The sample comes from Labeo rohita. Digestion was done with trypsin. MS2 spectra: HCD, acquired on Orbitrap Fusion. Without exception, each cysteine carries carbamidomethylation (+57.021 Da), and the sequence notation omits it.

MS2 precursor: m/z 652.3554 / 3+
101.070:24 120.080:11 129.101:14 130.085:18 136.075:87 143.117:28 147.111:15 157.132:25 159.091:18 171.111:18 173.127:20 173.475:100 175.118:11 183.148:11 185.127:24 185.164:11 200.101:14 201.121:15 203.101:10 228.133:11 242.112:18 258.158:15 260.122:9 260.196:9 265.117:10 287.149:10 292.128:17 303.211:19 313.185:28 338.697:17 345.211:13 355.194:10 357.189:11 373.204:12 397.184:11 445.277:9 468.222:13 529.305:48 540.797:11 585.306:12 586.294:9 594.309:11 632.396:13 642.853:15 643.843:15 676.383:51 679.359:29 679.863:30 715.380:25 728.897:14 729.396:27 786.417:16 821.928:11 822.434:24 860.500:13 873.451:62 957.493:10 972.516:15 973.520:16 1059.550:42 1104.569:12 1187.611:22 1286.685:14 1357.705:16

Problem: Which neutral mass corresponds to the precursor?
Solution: With 1.00728 as the proton mass, (m/z − 1.00728) × 3 = 1954.044 Da.

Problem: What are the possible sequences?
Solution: {"LAQWVAVQSVSAWPEKR": 0.99}

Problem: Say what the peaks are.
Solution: {"175.118": "y1+", "303.211": "y2+", "529.305": "y4+", "715.380": "y5+", "786.417": "y6+", "873.451": "y7+", "972.516": "y8+", "1059.550": "y9+", "1187.611": "y10+", "594.309": "y10++", "1286.685": "y11+", "643.843": "y11++", "1357.705": "y12+", "679.359": "y12++", "728.897": "y13++", "821.928": "y14++", "185.127": "b2+", "313.185": "b3+", "585.306": "y10-H2O++", "157.132": "a2+", "355.194": "int. PEK", "357.189": "int. WVA", "101.070": "immonium Q", "159.091": "immonium W", "679.863": "y12++ isotope", "973.520": "y8+ isotope"}

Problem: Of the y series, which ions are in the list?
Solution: y1, y2, y4, y5, y6, y7, y8, y9, y10, y11, y12, y13 and y14.